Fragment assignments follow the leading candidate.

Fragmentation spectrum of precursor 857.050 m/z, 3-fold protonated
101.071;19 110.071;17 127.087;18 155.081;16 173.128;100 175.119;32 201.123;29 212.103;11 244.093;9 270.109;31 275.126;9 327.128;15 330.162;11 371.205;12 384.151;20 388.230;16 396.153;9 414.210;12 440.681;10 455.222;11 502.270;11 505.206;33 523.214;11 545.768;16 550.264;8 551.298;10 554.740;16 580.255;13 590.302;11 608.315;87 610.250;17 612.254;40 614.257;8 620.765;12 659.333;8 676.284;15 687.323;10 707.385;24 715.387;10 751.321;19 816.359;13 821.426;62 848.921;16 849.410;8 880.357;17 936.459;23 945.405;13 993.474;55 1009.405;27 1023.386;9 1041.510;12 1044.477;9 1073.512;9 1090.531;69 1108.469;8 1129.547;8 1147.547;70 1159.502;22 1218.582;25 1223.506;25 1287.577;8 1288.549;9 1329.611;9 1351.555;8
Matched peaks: none made
Ranked matches: not identified
Observed mass: 2568.128 Da

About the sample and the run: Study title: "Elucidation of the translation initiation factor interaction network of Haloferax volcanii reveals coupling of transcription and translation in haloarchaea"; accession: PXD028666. The sample is from Haloferax volcanii. Sample details: material: cytoplasmic extract, nickel affinity eluate; extract: His6-tag co-affinity isolation, tryptic digest. The sample was digested using trypsin. MS/MS on LTQ Orbitrap Velos, fragmentation by HCD.